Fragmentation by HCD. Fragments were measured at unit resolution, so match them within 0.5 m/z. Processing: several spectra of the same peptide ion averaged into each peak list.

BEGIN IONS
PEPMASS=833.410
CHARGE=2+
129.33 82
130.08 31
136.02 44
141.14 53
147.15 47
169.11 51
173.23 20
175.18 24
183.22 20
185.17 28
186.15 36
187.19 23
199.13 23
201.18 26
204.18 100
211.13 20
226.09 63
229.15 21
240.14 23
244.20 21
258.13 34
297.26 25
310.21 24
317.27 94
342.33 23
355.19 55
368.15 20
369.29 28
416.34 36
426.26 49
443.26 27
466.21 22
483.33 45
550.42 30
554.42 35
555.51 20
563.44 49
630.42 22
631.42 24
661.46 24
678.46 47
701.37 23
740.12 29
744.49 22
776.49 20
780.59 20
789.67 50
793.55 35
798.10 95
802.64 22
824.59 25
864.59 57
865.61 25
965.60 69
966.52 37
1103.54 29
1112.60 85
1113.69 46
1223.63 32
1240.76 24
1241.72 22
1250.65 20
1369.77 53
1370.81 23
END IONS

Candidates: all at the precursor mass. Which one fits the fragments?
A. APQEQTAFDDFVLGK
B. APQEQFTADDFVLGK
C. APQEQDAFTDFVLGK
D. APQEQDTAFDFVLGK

Answer: B

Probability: 99%
Matched peaks: 204.18 (y2), 798.10 (y14 2+), 317.27 (y3), 1112.60 (y10), 965.60 (y9), 864.59 (y8), 1369.77 (y12), 141.14 (a2), 169.11 (b2), 563.44 (y5), 426.26 (b4), 678.46 (y6), 147.15 (y1), 1113.69 (y10 isotope), 483.33 (y9 2+), 966.52 (y9 isotope), 416.34 (y4), 186.15 (y2-H2O), 554.42 (b5), 793.55 (y7), 1103.54 (b10), 297.26 (b3), 865.61 (y8 isotope), 824.59 (prec-H2O 2+), 661.46 (y6-NH3), 1240.76 (y11), 1370.81 (y12 isotope), 701.37 (b6), 1241.72 (y11 isotope), 776.49 (y7-NH3), 1250.65 (b11)